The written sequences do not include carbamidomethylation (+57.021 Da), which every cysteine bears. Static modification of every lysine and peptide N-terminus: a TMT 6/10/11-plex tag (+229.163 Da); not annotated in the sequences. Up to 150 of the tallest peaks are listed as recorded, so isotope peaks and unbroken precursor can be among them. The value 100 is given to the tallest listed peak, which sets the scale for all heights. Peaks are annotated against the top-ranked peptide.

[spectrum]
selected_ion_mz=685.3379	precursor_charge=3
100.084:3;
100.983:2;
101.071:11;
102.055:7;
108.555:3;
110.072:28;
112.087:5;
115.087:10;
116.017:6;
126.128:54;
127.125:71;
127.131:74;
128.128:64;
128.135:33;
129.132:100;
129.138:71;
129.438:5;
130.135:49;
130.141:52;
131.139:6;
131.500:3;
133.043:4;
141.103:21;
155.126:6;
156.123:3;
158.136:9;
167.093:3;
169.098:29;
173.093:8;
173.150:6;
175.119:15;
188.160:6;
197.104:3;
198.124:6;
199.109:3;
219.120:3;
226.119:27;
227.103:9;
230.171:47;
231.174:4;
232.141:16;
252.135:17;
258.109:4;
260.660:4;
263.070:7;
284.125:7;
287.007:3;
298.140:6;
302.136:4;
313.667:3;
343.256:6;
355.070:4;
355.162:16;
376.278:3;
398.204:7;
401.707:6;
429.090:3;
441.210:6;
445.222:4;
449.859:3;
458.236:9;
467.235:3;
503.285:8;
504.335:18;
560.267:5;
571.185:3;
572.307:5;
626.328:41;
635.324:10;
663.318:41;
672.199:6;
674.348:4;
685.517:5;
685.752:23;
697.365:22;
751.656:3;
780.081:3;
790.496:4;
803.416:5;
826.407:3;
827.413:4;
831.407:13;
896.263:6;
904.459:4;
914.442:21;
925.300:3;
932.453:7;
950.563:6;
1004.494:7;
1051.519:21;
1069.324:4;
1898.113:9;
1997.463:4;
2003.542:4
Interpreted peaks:
| m/z | ion |
|---|---|
| 175.119 | y1 |
| 232.141 | y2 |
| 458.236 | y4 |
| 626.328 | y6 |
| 313.667 | y6++ |
| 697.365 | y7 |
| 826.407 | y8 |
| 1051.519 | y10 |
| 343.256 | b1 |
| 503.285 | b2 |
| 663.318 | b3 |
| 831.407 | b5 |
| 932.453 | b6 |
| 441.210 | y4-NH3 |
| 914.442 | b6-H2O |
| 635.324 | a3 |
| 803.416 | a5 |
| 904.459 | a6 |
| 284.125 | PEG internal |
| 298.140 | EAP internal |
| 355.162 | PQE internal |
| 398.204 | TAPQ internal |
| 101.071 | Q immonium |
| 102.055 | E immonium |
| 112.087 | R-NH3 immonium |
| 133.043 | C(cam) immonium |
| 230.171 | cleaved tag |
| 126.128 | reporter ion |
| 127.125 | reporter ion |
| 127.131 | reporter ion |
| 128.128 | reporter ion |
| 128.135 | reporter ion |
| 129.132 | reporter ion |
| 129.138 | reporter ion |
| 130.135 | reporter ion |
| 130.141 | reporter ion |
| 131.139 | reporter ion |
| 231.174 | cleaved tag isotope |
Candidate sequences:
  LCCPATAPQEAPAPEGR (very high)
Theoretical neutral mass: 2052.9924 Da
Mass error: -0.3 ppm
Explained intensity: 70%
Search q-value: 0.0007
Measured neutral mass: 2052.992 Da

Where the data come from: The sample analysed here came from Homo sapiens. The protease here was trypsin. Measured on Q Exactive HF-X. Where isotope peaks gave a fragment's charge, it was converted to its singly charged m/z.